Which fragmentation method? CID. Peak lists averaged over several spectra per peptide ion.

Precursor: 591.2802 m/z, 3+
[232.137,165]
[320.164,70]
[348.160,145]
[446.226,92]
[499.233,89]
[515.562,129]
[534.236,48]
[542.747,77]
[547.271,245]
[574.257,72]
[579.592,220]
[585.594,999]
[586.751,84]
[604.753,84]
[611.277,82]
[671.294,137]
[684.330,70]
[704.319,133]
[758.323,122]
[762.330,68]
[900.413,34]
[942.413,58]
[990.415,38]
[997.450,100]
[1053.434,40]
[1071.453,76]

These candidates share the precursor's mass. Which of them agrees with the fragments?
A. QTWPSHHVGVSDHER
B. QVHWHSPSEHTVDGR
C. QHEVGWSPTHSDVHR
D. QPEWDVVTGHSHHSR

Final answer: B, QVHWHSPSEHTVDGR.

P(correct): 99%
Identified fragments: 232.137 is y2; 446.226 is y4; 547.271 is y5; 684.330 is y6; 900.413 is y8; 997.450 is y9; 499.233 is y9(2+); 542.747 is y10(2+); 611.277 is y11(2+); 704.319 is y12(2+); 515.562 is y13(3+); 348.160 is b3-NH3; 534.236 is b4-NH3; 671.294 is b5-NH3; 758.323 is b6-NH3; 942.413 is b8-NH3; 1071.453 is b9-NH3; 604.753 is b10-NH3(2+); 762.330 is b13-NH3(2+); 585.594 is p-NH3(3+)